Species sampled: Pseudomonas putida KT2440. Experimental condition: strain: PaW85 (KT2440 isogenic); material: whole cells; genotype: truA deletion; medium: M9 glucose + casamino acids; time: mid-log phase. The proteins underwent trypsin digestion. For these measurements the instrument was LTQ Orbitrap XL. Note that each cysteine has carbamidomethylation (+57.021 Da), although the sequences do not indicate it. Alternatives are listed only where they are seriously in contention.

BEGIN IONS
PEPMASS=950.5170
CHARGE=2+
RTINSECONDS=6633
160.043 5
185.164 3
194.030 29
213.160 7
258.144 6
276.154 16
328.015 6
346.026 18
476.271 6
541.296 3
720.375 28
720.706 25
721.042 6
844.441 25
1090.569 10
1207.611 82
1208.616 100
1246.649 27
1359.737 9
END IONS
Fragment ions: 276.154 (y2), 476.271 (y4), 1090.569 (y9), 1246.649 (y11), 1359.737 (y12), 844.441 (y15 2+), 213.160 (b2), 541.296 (b5), 258.144 (y2-H2O), 185.164 (a2)
Ranked matches:
- IVAEQLGVKEEEVTVEK - strong
PTMs: none
Molecular formula: C83H142N20O30
Mass error: -0.3 ppm
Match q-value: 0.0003
Species: Pseudomonas putida
Precursor neutral mass: 1899.019 Da